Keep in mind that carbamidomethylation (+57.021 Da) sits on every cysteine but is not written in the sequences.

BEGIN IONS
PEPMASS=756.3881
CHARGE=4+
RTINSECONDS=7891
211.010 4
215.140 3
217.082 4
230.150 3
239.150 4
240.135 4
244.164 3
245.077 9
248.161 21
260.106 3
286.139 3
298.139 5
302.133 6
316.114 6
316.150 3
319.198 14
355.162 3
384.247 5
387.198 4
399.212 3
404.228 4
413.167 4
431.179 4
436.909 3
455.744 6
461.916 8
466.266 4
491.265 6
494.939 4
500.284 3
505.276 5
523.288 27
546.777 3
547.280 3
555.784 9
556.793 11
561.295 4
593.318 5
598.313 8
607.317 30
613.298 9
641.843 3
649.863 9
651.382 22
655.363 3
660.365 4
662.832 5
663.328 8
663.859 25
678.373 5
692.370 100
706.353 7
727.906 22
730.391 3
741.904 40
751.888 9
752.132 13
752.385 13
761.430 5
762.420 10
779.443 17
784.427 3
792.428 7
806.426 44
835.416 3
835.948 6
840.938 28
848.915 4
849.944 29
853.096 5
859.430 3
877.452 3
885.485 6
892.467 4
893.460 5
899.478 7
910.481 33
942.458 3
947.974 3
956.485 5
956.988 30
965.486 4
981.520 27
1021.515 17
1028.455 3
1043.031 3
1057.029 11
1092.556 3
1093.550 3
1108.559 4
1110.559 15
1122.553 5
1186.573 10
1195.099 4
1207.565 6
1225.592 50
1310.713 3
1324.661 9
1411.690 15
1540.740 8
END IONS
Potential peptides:
1. ARRPPMGAGFATLGVESVDEAMQKGFATK | confident, 99%
Theoretical neutral mass: 3021.5164 Da
Precursor error: +2.3 ppm
Intensity explained: 84%
Cleavages seen: 19 of 28
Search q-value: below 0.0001
Protein's organism: Leishmania tarentolae
Measured neutral mass: 3021.523 Da
Order not shown by the fragments: A1-R3, P4-A8, G9-A11, T28-K29
Peak labels: 215.140 is internal TL, 217.082 is internal ES, 230.150 is y2-H2O, 245.077 is internal DE, 248.161 is y2, 260.106 is internal MQ, 286.139 is internal GVE, 298.139 is internal VES-H2O, 302.133 is internal SVD, 316.114 is internal DEA, 316.150 is internal VES, 319.198 is y3, 384.247 is b3, 404.228 is internal KGFA, 431.179 is internal ESVD, 455.744 is y8 2+, 461.916 is b14 3+, 466.266 is y4, 491.265 is y9 2+, 494.939 is b15 3+, 505.276 is y5-H2O, 523.288 is y5, 546.777 is y10-H2O 2+, 547.280 is y10-H2O 2+ isotope, 555.784 is y10 2+, 556.793 is b11 2+, 598.313 is b12-H2O 2+, 607.317 is b12 2+, 613.298 is y11 2+, 651.382 is y6, 662.832 is y12 2+, 663.859 is b13 2+, 692.370 is b14 2+, 706.353 is y13 2+, 741.904 is b15 2+, 751.888 is precursor-H2O 4+, 752.132 is precursor-NH3 4+, 752.385 is precursor-NH3 4+ isotope, 761.430 is y7-H2O, 762.420 is y7-NH3, 779.443 is y7, 806.426 is b16 2+, 840.938 is b17-H2O 2+, 848.915 is y16 2+, 849.944 is b17 2+, 853.096 is b25 3+, 877.452 is b9-NH3, 892.467 is y8-H2O, 893.460 is y8-NH3, 899.478 is b18 2+, 910.481 is y8, 956.988 is b19 2+, 981.520 is y9, 1021.515 is b20 2+, 1057.029 is b21 2+, 1092.556 is y10-H2O, 1093.550 is y21 2+, 1110.559 is y10, 1122.553 is b22 2+, 1186.573 is b23 2+, 1225.592 is y11, 1324.661 is y12, 1411.690 is y13, 1540.740 is y14

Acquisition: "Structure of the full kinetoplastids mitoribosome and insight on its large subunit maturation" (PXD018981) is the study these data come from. The study's record names Leishmania tarentolae and Trypanosoma cruzi cruzi. The enzyme used for digestion was trypsin. Fragment spectra were generated by HCD and measured on Q Exactive.